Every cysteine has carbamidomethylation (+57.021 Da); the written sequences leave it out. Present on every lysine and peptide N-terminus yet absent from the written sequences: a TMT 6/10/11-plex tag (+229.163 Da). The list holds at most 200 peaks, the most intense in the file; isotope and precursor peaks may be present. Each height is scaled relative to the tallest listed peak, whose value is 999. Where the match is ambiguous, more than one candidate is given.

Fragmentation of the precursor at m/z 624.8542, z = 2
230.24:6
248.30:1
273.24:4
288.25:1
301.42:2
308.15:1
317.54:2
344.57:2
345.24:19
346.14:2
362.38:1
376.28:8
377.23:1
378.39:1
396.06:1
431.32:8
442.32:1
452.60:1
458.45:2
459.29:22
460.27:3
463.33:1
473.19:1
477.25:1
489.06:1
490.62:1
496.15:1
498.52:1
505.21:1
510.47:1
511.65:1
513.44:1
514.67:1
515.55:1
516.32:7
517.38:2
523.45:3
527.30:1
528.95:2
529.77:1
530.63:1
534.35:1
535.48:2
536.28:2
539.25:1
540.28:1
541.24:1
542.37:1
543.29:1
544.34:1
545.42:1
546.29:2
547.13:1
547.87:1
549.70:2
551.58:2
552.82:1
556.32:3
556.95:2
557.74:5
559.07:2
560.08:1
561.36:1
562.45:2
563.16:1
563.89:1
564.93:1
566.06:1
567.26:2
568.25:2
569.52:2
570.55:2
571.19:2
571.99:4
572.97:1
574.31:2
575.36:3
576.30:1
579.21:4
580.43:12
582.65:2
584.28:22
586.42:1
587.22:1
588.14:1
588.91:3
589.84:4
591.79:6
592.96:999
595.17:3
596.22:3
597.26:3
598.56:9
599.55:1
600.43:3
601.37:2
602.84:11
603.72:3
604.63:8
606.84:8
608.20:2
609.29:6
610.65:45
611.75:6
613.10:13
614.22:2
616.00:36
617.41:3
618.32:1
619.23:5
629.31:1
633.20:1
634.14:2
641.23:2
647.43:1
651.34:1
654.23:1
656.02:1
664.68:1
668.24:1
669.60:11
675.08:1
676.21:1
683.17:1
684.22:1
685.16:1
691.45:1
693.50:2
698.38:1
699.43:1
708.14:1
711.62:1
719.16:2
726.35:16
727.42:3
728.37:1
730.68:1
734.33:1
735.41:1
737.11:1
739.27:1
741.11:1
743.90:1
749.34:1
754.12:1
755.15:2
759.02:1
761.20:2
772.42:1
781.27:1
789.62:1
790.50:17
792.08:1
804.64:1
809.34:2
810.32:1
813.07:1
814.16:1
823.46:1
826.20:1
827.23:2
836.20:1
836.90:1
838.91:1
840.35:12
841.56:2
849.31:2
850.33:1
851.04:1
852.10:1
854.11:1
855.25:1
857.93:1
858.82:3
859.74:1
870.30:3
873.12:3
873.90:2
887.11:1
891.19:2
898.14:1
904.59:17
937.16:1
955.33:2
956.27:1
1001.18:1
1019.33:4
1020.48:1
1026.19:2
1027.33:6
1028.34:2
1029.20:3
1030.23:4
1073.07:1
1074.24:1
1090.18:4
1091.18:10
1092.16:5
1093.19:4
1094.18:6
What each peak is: 459.29 (b2), 460.27 (b2 13C), 616.00 (precursor-H2O++)
Putative peptide: DNPLGM[+15.9949]K
Match confidence: strong
Precursor mass error: -0.9 ppm
Explained intensity: 4%
Backbone bonds with an ion: 1 of 6
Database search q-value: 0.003
Stretches of unproven order: D1-N2, P3-K7

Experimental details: The sample was taken from Homo sapiens. The sample: run type: fraction series; material: hiPSC-derived pancreatic endocrine cells and adult pancreatic islets (mixed in TMT pool); extract: basic pH reversed-phase peptide fraction. The peptides come from proteins digested with trypsin. MS2 spectra: CID, acquired on Orbitrap Fusion. MS2 resolution: low (0.5 m/z tolerance).